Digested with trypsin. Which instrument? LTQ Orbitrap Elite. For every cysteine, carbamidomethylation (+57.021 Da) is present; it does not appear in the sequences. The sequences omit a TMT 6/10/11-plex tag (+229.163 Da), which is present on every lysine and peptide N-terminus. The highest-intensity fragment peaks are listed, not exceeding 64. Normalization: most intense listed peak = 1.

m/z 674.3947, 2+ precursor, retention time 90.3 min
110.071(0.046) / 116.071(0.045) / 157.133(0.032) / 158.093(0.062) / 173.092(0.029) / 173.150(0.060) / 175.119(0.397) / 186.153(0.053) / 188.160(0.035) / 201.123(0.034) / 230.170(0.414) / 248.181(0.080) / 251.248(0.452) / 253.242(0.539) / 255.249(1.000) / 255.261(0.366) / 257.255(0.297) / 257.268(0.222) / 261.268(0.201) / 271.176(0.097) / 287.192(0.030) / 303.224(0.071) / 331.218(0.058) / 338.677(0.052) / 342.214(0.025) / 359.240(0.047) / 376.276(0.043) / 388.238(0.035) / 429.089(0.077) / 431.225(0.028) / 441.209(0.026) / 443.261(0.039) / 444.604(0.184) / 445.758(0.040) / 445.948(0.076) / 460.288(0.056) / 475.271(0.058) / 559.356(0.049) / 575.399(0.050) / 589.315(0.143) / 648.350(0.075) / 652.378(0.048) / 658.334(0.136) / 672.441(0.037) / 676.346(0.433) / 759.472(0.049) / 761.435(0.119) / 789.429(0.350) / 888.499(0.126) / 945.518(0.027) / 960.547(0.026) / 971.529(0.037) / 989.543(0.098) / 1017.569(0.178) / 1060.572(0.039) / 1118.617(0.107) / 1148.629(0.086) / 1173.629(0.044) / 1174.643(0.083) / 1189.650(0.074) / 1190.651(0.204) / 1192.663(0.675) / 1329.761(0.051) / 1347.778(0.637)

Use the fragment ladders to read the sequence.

Charge 2+ and m/z 674.3947 put the neutral mass of the precursor at 1346.775 Da.

Start at 19.018 (water plus a proton) and follow the y series from the C-terminus:
y1 175.119: +156.101 = R
y3 359.240: +184.121 = a gap that may be A + L/I (this step gives no order)
y4 460.288: +101.048 = T
y5 559.356: +99.068 = V
y6 672.441: +113.085 = L/I
y7 759.472: +87.031 = S
y9 960.547: +201.075 = a gap that may be N + S (this step gives no order)
y10 1017.569: +57.022 = G
From the last y ion up to MH+: 330.21 = T with the terminal +229.16

Here is the b series, read from the N-terminus and starting from a proton (1.007):
b1 331.218: +330.211 = T with the terminal +229.16
b2 388.238: +57.020 = G
b3 475.271: +87.033 = S
b4 589.315: +114.044 = N
b5 676.346: +87.031 = S
b6 789.429: +113.083 = L/I
b7 888.499: +99.070 = V
b8 989.543: +101.044 = T
(MH+ - H2O) less the final b ion: 340.23 = a stretch of undetermined residues

What the steps support is TGSNSLVT[gap 184.121]R; they leave the rest open. L is written for L/I.

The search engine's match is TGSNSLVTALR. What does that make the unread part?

AL weighs 184.121, for the gap of 184.121.
Its calculated mass is 1346.772 Da, and the precursor gives 1346.775.

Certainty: 0.99
Ion assignments: {"158.09": "y1-NH3", "175.12": "y1", "230.17": "intact tag", "271.18": "y2-NH3", "303.22": "a1", "331.22": "b1", "342.21": "y3-NH3", "359.24": "y3", "388.24": "b2", "443.26": "y4-NH3", "460.29": "y4", "475.27": "b3", "559.36": "y5", "589.32": "b4", "648.35": "a5", "658.33": "b5-H2O", "672.44": "y6", "676.35": "b5", "759.47": "y7", "761.44": "a6", "789.43": "b6", "888.50": "b7", "960.55": "y9", "971.53": "b8-H2O", "989.54": "b8", "1017.57": "y10", "1347.78": "precursor"}